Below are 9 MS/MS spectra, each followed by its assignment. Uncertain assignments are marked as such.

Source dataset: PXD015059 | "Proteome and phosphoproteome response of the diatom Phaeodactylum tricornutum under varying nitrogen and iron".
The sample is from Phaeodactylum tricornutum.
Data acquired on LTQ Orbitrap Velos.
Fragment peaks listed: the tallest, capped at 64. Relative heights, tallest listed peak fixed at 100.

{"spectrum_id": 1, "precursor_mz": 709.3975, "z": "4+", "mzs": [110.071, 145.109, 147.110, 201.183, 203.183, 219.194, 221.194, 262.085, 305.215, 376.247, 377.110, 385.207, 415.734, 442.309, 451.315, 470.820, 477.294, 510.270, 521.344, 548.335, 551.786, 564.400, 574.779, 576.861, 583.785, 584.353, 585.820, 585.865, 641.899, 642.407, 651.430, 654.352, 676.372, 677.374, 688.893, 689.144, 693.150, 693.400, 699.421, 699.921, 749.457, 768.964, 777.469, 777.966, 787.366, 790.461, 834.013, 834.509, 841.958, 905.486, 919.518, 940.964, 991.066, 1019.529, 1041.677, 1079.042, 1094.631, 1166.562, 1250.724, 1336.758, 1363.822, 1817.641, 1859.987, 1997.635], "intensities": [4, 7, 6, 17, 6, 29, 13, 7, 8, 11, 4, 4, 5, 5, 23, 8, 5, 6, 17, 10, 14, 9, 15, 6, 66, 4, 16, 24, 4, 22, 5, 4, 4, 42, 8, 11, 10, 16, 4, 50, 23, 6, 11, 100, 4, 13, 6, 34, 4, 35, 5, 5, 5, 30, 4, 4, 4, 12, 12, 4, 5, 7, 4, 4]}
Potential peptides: {"[+304.2054]-ATAELDNM[+15.9949]LGVDIETGK[+304.2054]K[+304.2054] picked at isotope +1": "high, 99%"}
What each peak is:
internal NM[+15.9949]	262.085
cleaved tag	305.215
b1	376.247
internal DNM[+15.9949]	377.110
internal LGVD	385.207
y2^2	442.309
y1	451.315
y3^2	470.820
b2	477.294
y4^2	521.344
b3	548.335
y5-H2O^2	576.861
y5^2	585.865
y6^2	642.407
b4	677.374
prec-CH4SO^4	693.150
prec-CH4SO^4 M+1	693.400
y7^2	699.921
y8^2	749.457
y9-H2O^2	768.964
y9^2	777.966
b5	790.461
y10^2	834.509
b6	905.486
b7	1019.529
y4	1041.677
b8	1166.562

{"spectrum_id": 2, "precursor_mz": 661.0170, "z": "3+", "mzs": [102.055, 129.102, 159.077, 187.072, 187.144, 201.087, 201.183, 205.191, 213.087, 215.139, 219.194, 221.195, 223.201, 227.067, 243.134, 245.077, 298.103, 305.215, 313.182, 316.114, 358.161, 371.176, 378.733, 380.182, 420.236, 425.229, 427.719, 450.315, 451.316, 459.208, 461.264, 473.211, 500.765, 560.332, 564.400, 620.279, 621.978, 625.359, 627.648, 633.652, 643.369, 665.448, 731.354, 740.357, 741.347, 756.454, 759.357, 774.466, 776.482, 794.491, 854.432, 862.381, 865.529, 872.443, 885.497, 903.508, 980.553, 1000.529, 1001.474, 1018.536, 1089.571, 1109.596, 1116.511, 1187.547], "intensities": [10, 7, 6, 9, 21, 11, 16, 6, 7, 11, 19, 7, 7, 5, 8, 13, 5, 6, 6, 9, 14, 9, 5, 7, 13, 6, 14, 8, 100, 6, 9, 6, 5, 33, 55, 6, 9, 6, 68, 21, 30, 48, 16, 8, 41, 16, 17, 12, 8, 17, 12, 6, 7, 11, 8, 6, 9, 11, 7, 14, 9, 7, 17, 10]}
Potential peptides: {"[+304.2054]-SS[+79.9663]VTIEDAETLK[+304.2054]": "low, 60%", "[+304.2054]-S[+79.9663]SVTIEDAETLK[+304.2054]": "very low, 35%"}
Localization is not certain.
What each peak is (top candidate):
Imm-E	102.055
internal DA-CO	159.077
internal DA	187.072
internal TI-CO	187.144
internal AE	201.087
internal TI	215.139
internal ED-H2O	227.067
internal IE	243.134
internal ED	245.077
internal EDA-H2O	298.103
cleaved tag	305.215
internal EDA	316.114
internal IED	358.161
y1	451.316
internal TIED	459.208
b2-H3PO4	461.264
b3-H3PO4	560.332
y2	564.400
y3	665.448
a4	731.354
b4-H2O	741.347
b4	759.357
b5-H3PO4	774.466
y4-H2O	776.482
y4	794.491
b5-H2O	854.432
y5	865.529
b5	872.443
b6-H3PO4	903.508
y6	980.553
b7-H3PO4	1018.536
b8-H3PO4	1089.571
y7	1109.596
b7	1116.511
b8	1187.547

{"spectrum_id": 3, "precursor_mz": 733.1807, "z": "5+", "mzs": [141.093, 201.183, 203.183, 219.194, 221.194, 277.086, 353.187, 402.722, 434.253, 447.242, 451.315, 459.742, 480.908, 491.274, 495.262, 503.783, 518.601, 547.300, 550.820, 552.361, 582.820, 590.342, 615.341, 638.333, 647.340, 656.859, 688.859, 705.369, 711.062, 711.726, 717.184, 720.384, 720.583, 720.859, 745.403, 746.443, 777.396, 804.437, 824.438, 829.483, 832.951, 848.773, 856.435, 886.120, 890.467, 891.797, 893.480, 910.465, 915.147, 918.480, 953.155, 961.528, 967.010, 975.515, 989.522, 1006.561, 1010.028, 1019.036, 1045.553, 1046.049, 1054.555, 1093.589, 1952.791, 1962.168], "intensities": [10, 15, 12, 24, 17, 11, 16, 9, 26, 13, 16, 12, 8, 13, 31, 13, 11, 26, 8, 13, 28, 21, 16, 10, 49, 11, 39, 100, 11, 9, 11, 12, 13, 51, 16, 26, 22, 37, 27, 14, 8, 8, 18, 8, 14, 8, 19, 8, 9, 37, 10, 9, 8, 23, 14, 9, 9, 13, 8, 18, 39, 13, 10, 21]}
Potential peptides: {"[+304.2054]-EGVDVNAQDK[+304.2054]DGISALM[+15.9949]EASIM[+15.9949]GHTK[+304.2054] picked at isotope +1": "high, 99%"}
What each peak is:
internal M[+15.9949]E	277.086
b1	434.253
y5^2	447.242
y1	451.315
y10^3	480.908
b2	491.274
y6^2	503.783
y11^3	518.601
y7^2	547.300
y8-CH4SO^2	550.820
y2	552.361
y8^2	582.820
b3	590.342
y9-CH4SO^2	615.341
y9-H2O^2	638.333
y9^2	647.340
y10-CH4SO^2	688.859
b4	705.369
internal DK[+304.2054]DG	720.384
y10^2	720.859
y11-CH4SO^2	745.403
y4	746.443
y11^2	777.396
b5	804.437
b10-NH3^2	824.438
y5-CH4SO	829.483
b10^2	832.951
y18^3	848.773
y13^2	856.435
b11^2	890.467
y5	893.480
b12-NH3^2	910.465
y20^3	915.147
b6	918.480
y21^3	953.155
a7	961.528
b13-NH3^2	967.010
b13^2	975.515
b7	989.522
y6	1006.561
b14-H2O^2	1010.028
b14^2	1019.036
b15-H2O^2	1045.553
b15-NH3^2	1046.049
b15^2	1054.555
y7	1093.589

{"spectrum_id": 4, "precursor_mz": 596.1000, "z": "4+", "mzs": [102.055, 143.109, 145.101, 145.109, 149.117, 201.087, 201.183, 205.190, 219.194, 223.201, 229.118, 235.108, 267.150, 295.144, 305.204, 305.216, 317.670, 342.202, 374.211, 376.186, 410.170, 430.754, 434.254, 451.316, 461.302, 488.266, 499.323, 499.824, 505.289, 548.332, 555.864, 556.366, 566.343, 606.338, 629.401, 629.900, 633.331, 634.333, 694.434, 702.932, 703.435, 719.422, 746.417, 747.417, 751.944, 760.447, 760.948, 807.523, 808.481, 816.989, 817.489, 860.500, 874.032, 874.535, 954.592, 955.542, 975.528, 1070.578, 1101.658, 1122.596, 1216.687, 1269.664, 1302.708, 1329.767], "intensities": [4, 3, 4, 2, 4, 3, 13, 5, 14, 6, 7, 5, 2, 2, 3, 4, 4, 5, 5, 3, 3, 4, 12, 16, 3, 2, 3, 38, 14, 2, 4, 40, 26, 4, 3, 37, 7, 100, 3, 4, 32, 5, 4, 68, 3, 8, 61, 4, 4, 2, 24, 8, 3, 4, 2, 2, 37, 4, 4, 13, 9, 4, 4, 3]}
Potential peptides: {"[+304.2054]-EAEIIDFFLK[+304.2054]DK[+304.2054] picked at isotope +1": "high, 99%"}
What each peak is:
Imm-E	102.055
internal AE	201.087
internal ID	229.118
internal FF-CO	267.150
internal FF	295.144
cleaved tag	305.216
internal IID	342.202
internal IDF	376.186
internal DFF	410.170
b1	434.254
y1	451.316
y3^2	499.824
b2	505.289
y2-H2O	548.332
y4^2	556.366
y2	566.343
a3	606.338
y5^2	629.900
b3	634.333
y6-H2O^2	694.434
y6^2	703.435
a4	719.422
b4	747.417
y7-H2O^2	751.944
y7^2	760.948
y8-H2O^2	808.481
y8^2	817.489
b5	860.500
y9^2	874.032
y9^2 M+1	874.535
b6	975.528
b7	1122.596
b8	1269.664

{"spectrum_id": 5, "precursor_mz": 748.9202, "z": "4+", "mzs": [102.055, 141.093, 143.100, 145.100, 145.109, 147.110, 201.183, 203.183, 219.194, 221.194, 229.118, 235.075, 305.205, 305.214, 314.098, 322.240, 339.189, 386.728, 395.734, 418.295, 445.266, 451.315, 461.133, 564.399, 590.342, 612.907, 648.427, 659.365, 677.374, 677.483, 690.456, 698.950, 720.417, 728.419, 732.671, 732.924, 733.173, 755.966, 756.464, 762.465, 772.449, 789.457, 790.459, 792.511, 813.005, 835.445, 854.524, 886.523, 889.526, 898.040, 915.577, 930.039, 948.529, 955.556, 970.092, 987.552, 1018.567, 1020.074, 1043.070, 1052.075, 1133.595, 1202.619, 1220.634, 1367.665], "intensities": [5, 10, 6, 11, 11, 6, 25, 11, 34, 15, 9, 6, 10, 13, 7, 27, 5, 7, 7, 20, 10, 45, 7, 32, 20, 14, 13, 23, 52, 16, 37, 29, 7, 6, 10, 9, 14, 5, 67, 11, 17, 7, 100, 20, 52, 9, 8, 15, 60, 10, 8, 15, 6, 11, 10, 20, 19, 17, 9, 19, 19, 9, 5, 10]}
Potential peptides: {"[+304.2054]-IGDSLVEDSM[+15.9949]IDTAK[+304.2054]DLLK[+304.2054] picked at isotope +1": "high, 99%"}
What each peak is:
Imm-E	102.055
internal VE	229.118
internal SM[+15.9949]	235.075
cleaved tag	305.214
b1	418.295
y1	451.315
y2	564.399
b3	590.342
y5^2	612.907
y6^2	648.427
b4-H2O	659.365
b4	677.374
y3	677.483
y7^2	698.950
internal DTAK[+304.2054]	720.417
prec-CH4SO^4	732.671
prec-CH4SO^4 M+1	732.924
prec-CH4SO^4 M+2	733.173
y8^2	756.464
a5	762.465
b5	790.459
y4	792.511
y9^2	813.005
y10-CH4SO^2	854.524
y10^2	886.523
b6	889.526
y11-CH4SO^2	898.040
y11^2	930.039
y12-CH4SO^2	955.556
y12^2	987.552
b7	1018.567
y13-CH4SO^2	1020.074
y13-H2O^2	1043.070
y13^2	1052.075
b8	1133.595
b9-H2O	1202.619
b9	1220.634
b10	1367.665

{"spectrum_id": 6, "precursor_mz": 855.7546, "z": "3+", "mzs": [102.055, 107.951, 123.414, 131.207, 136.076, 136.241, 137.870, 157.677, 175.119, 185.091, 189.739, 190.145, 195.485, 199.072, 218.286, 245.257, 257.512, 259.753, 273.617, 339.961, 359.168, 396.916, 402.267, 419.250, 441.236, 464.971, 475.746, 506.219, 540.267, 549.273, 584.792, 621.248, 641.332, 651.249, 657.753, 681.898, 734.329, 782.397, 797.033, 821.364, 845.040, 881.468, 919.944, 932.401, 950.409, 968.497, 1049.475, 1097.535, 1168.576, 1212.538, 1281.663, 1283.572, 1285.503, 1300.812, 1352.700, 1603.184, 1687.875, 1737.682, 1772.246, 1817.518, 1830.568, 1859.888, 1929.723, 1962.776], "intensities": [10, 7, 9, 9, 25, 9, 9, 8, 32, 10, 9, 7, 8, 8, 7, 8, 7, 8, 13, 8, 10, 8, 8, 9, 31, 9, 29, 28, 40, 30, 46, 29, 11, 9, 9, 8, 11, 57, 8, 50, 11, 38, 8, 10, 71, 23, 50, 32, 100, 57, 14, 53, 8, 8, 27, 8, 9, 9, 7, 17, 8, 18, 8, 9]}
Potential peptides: {"[+304.2054]-NFTDVSEAIAYVESLDESDR picked at isotope +1": "high, 99%"}
What each peak is:
Imm-E	102.055
Imm-Y	136.076
y1	175.119
y3-H2O	359.168
b1	419.250
y4	506.219
y5	621.248
y6	734.329
b4	782.397
y7	821.364
b5	881.468
y8-H2O	932.401
y8	950.409
b6	968.497
y9	1049.475
b7	1097.535
b8	1168.576
y10	1212.538
b9	1281.663
y11	1283.572
b10	1352.700

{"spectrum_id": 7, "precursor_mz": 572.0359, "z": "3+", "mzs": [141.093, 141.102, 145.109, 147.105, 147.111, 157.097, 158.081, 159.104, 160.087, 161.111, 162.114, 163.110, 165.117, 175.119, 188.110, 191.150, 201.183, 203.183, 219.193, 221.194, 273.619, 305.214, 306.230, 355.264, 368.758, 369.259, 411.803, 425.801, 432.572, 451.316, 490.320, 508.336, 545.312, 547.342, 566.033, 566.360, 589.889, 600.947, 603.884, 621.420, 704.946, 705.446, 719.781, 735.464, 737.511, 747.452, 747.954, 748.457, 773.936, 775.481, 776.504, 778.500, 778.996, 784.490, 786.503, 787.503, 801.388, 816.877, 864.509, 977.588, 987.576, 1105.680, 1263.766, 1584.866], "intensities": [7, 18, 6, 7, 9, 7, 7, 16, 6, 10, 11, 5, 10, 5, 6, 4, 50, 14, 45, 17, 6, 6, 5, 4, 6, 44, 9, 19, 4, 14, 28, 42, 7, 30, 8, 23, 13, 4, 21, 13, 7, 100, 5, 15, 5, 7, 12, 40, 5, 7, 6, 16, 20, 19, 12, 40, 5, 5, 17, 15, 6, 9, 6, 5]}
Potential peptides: {"[+304.2054]-K[+304.2054]IENIGK[+304.2054]": "high, 99%"}
What each peak is:
cleaved tag	305.214
b1^2	369.259
b2^2	425.801
y1	451.316
b3^2	490.320
y2	508.336
b4^2	547.342
prec-H2O^3	566.033
prec-NH3^3	566.360
b5^2	603.884
y3	621.420
y4	735.464
b1	737.511
y5	864.509
y6	977.588

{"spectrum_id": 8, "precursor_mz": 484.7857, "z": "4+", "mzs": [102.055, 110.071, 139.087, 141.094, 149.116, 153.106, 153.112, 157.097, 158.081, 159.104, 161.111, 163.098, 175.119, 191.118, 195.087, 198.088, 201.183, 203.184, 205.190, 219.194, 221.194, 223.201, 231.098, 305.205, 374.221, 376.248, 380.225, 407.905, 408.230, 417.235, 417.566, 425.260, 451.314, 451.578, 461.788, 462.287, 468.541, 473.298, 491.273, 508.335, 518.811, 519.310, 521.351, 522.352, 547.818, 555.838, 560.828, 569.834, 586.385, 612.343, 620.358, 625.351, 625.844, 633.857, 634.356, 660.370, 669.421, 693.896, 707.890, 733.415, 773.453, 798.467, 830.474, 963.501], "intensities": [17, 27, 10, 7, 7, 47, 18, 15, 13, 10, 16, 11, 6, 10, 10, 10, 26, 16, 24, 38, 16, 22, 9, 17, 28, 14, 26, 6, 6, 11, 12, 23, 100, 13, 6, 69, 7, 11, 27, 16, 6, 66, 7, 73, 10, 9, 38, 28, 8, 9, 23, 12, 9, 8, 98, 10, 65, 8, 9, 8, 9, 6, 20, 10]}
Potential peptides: {"[+304.2054]-ADK[+304.2054]NTEFAK[+304.2054]": "high, 99%"}
What each peak is:
Imm-E	102.055
internal TE	231.098
b1	376.248
y1	451.314
b3^2	462.287
b2	491.273
b4^2	519.310
y2	522.352
b5-H2O^2	560.828
b5^2	569.834
b6-H2O^2	625.351
b6-NH3^2	625.844
b6^2	634.356
y3	669.421
b7^2	707.890
y4	798.467

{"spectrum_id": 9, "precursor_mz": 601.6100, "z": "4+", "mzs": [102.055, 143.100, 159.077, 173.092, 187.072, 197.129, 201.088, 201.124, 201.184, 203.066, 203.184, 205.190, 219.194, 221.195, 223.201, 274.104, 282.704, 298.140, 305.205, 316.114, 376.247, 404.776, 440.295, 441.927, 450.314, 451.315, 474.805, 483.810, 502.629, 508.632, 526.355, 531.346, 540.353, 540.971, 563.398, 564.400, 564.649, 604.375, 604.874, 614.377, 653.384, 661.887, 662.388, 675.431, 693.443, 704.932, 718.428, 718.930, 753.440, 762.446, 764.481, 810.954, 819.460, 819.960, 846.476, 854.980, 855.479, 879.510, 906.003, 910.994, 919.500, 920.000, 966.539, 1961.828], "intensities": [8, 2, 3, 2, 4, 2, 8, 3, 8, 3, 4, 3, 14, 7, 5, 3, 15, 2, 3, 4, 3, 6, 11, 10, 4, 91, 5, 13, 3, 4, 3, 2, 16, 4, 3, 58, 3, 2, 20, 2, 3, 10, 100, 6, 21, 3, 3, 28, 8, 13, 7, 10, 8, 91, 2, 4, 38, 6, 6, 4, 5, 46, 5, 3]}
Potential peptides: {"[+304.2054]-AK[+304.2054]ASIEDLSDAELK[+304.2054] picked at isotope +1": "fairly high, 90%"}
What each peak is:
Imm-E	102.055
internal AS	159.077
internal AE-CO	173.092
internal DA	187.072
internal AE	201.088
internal SI	201.124
internal SD	203.066
internal SDA	274.104
y2^2	282.704
internal DAE	316.114
b1	376.247
b2^2	404.776
b3^2	440.295
y1	451.315
b4-H2O^2	474.805
b4^2	483.810
b5-H2O^2	531.346
b5^2	540.353
y2	564.400
b6^2	604.874
b7-H2O^2	653.384
b7^2	662.388
y3-H2O	675.431
y3	693.443
b8^2	718.930
b9-H2O^2	753.440
b9^2	762.446
y4	764.481
b10-H2O^2	810.954
b10^2	819.960
b11-H2O^2	846.476
b11^2	855.479
y5	879.510
b12-H2O^2	910.994
b12^2	920.000
y6	966.539